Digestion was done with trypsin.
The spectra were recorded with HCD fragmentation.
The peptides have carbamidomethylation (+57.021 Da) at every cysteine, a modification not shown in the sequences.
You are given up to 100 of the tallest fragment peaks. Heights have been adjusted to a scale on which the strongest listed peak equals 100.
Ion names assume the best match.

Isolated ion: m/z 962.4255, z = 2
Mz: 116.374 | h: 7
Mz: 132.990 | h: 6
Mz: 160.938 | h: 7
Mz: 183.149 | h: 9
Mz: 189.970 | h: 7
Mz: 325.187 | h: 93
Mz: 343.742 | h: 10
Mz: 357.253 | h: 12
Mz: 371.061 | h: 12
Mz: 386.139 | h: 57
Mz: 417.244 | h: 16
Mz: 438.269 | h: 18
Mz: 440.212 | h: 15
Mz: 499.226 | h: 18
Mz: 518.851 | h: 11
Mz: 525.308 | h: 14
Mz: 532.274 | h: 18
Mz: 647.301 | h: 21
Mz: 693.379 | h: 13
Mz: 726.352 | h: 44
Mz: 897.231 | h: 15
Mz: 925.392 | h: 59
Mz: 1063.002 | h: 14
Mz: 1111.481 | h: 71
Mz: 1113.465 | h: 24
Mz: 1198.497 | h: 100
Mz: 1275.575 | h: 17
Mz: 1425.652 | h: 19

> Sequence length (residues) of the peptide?
A total of 15 residues.

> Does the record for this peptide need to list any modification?
Yes, report acetylation on the N-terminus.

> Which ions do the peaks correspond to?
417.244: y3 +LER
532.274: y4 +D
647.301: y5 +D
925.392: y7 +YD
1111.481: y8 +W
1198.497: y9 +S
1425.652: y11 +NL
386.139: b3 +(+42.01)-MDP
499.226: b4 +L
726.352: b6 +NL
325.187: int(PLN)
438.269: int(PLNL)
440.212: int(DPLN)
525.308: int(PLNLS)

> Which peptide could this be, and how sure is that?
(+42.01)-MDPLNLSWYDDDLER, probability 0.99